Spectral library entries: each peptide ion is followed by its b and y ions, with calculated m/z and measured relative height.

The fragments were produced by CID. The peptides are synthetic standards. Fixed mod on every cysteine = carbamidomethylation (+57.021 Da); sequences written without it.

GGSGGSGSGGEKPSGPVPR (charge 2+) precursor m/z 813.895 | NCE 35
[272.17,8] (y_2)
[371.24,2] (y_3)
[468.29,6] (y_4)
[512.28,3] (y_10^2)
[525.31,7] (y_5)
[540.79,2] (y_11^2)
[580.25,2] (b_15^2)
[584.31,5] (y_12^2)
[612.35,15] (y_6)
[612.82,8] (y_13^2)
[656.34,9] (y_14^2)
[661.25,3] (b_10)
[684.85,7] (y_15^2)
[709.40,100] (y_7)
[713.36,9] (y_16^2)
[726.84,5] (b_18^2)
[756.87,19] (y_17^2)
[785.38,5] (y_18^2)
[790.30,19] (b_11)
[837.49,22] (y_8)
[918.39,12] (b_12)
[966.54,5] (y_9)
[1015.44,2] (b_13)
[1023.56,9] (y_10)
[1080.58,18] (y_11)
[1102.48,4] (b_14)
[1159.50,1] (b_15)
[1167.61,8] (y_12)
[1224.63,8] (y_13)
[1311.67,3] (y_14)
[1355.62,11] (b_17)
[1368.69,1] (y_15)

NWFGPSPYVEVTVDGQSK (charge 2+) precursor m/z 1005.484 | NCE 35
[301.13,4] (b_2)
[419.22,6] (y_4)
[448.20,13] (b_3)
[505.22,5] (b_4)
[534.25,9] (y_5)
[633.32,5] (y_6)
[661.34,3] (y_12^2)
[689.30,3] (b_6)
[734.37,18] (y_7)
[753.38,8] (y_14^2)
[781.89,13] (y_15^2)
[833.44,7] (y_8)
[855.42,100] (y_16^2)
[948.46,13] (y_17^2)
[949.42,4] (b_8)
[962.48,16] (y_9)
[1048.49,4] (b_9)
[1061.55,9] (y_10)
[1177.53,3] (b_10)
[1224.61,2] (y_11)
[1276.60,6] (b_11)
[1321.66,29] (y_12)
[1377.65,2] (b_12)
[1408.70,2] (y_13)
[1476.72,4] (b_13)
[1505.75,29] (y_14)
[1562.77,41] (y_15)
[1591.74,4] (b_14)
[1709.84,11] (y_16)
[1776.82,2] (b_16)

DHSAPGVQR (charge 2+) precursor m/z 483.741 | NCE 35
[175.12,4] (y_1)
[253.09,71] (b_2)
[254.61,8] (b_5^2)
[278.66,2] (y_5^2)
[283.12,1] (b_6^2)
[303.18,3] (y_2)
[332.66,3] (b_7^2)
[340.13,21] (b_3)
[357.70,5] (y_7^2)
[396.69,2] (b_8^2)
[402.25,3] (y_3)
[411.16,23] (b_4)
[426.23,41] (y_8^2)
[459.27,11] (y_4)
[508.22,2] (b_5)
[556.32,82] (y_5)
[565.24,4] (b_6)
[627.36,46] (y_6)
[664.30,3] (b_7)
[714.39,100] (y_7)
[792.36,4] (b_8)

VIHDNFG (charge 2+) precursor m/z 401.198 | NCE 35
[213.16,2] (b_2)
[223.11,8] (y_2)
[337.15,1] (y_3)
[350.22,100] (b_3)
[363.68,52] (b_6^2)
[465.25,2] (b_4)
[579.29,12] (b_5)
[589.24,3] (y_5)
[726.36,8] (b_6)

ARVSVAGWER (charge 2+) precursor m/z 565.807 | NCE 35
[175.12,28] (y_1)
[228.15,15] (b_2)
[257.16,1] (b_5^2)
[304.16,3] (y_2)
[321.19,1] (b_7^2)
[327.21,5] (b_3)
[359.19,1] (y_6^2)
[414.25,7] (b_4)
[452.24,1] (y_8^2)
[478.75,8] (b_9^2)
[490.24,4] (y_3)
[513.31,17] (b_5)
[530.29,14] (y_9^2)
[547.26,36] (y_4)
[584.35,18] (b_6)
[618.30,46] (y_5)
[641.37,24] (b_7)
[717.37,18] (y_6)
[804.40,49] (y_7)
[827.45,49] (b_8)
[903.47,77] (y_8)
[956.49,100] (b_9)

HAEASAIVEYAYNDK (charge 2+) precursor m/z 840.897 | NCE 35
[262.14,4] (y_2)
[338.15,13] (b_3)
[340.67,1] (b_7^2)
[376.18,13] (y_3)
[390.21,2] (b_8^2)
[409.18,19] (b_4)
[451.70,2] (y_7^2)
[454.73,2] (b_9^2)
[496.22,13] (b_5)
[501.23,1] (y_8^2)
[536.26,2] (b_10^2)
[539.25,34] (y_4)
[557.77,1] (y_9^2)
[567.25,31] (b_6)
[593.29,6] (y_10^2)
[610.28,38] (y_5)
[636.81,2] (y_11^2)
[653.31,4] (b_12^2)
[672.33,2] (y_12^2)
[680.34,61] (b_7)
[710.33,3] (b_13^2)
[736.85,1] (y_13^2)
[767.84,5] (b_14^2)
[772.37,2] (y_14^2)
[773.35,63] (y_6)
[779.40,50] (b_8)
[902.39,56] (y_7)
[908.45,43] (b_9)
[1001.46,100] (y_8)
[1071.51,28] (b_10)
[1114.54,65] (y_9)
[1142.55,38] (b_11)
[1185.58,40] (y_10)
[1272.61,54] (y_11)
[1305.61,18] (b_12)
[1343.65,67] (y_12)
[1419.65,7] (b_13)
[1472.69,95] (y_13)
[1534.68,15] (b_14)
[1543.73,28] (y_14)

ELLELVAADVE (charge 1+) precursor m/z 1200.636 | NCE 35
[485.26,2] (b_4)
[598.34,4] (b_5)
[603.30,1] (y_6)
[697.41,15] (b_6)
[768.45,17] (b_7)
[839.49,35] (b_8)
[954.51,68] (b_9)
[1053.58,100] (b_10)

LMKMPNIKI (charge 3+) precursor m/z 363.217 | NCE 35
[132.10,1] (y_1)
[245.13,7] (b_2)
[260.20,4] (y_2)
[292.69,3] (y_5^2)
[358.19,2] (b_6^2)
[373.28,2] (y_3)
[414.73,2] (b_7^2)
[422.26,75] (y_7^2)
[478.77,4] (b_8^2)
[487.32,100] (y_4)
[504.27,1] (b_4)
[584.38,7] (y_5)
[715.42,6] (y_6)

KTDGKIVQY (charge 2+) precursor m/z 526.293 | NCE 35
[182.08,12] (y_1)
[230.15,7] (b_2)
[310.14,29] (y_2)
[325.70,12] (y_5^2)
[345.18,19] (b_3)
[371.73,7] (b_7^2)
[402.20,5] (b_4)
[409.21,10] (y_3)
[435.76,36] (b_8^2)
[530.29,5] (b_5)
[643.38,14] (b_6)
[650.39,12] (y_5)
[707.41,33] (y_6)
[742.45,64] (b_7)
[822.44,48] (y_7)
[870.50,17] (b_8)
[923.48,100] (y_8)

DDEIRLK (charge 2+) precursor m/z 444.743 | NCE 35
[147.11,9] (y_1)
[231.06,20] (b_2)
[260.20,8] (y_2)
[315.15,2] (b_5^2)
[329.72,43] (y_5^2)
[360.10,19] (b_3)
[387.23,100] (y_6^2)
[416.30,17] (y_3)
[473.19,4] (b_4)
[529.38,40] (y_4)
[629.29,20] (b_5)
[658.42,25] (y_5)
[742.37,18] (b_6)

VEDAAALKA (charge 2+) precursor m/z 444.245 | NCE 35
[201.64,30] (y_4^2)
[218.15,13] (y_2)
[229.12,40] (b_2)
[331.23,7] (y_3)
[344.15,10] (b_3)
[399.72,43] (b_8^2)
[402.27,13] (y_4)
[415.18,7] (b_4)
[473.31,15] (y_5)
[486.22,8] (b_5)
[544.35,11] (y_6)
[557.26,7] (b_6)
[659.37,100] (y_7)
[670.34,34] (b_7)
[788.41,11] (y_8)
[798.44,4] (b_8)

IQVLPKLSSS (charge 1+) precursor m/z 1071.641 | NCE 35
[341.22,4] (b_3)
[454.30,9] (b_4)
[521.29,4] (y_5)
[551.36,4] (b_5)
[618.35,100] (y_6)
[679.45,4] (b_6)
[731.43,24] (y_7)
[792.53,65] (b_7)
[830.50,9] (y_8)
[879.57,26] (b_8)
[966.60,30] (b_9)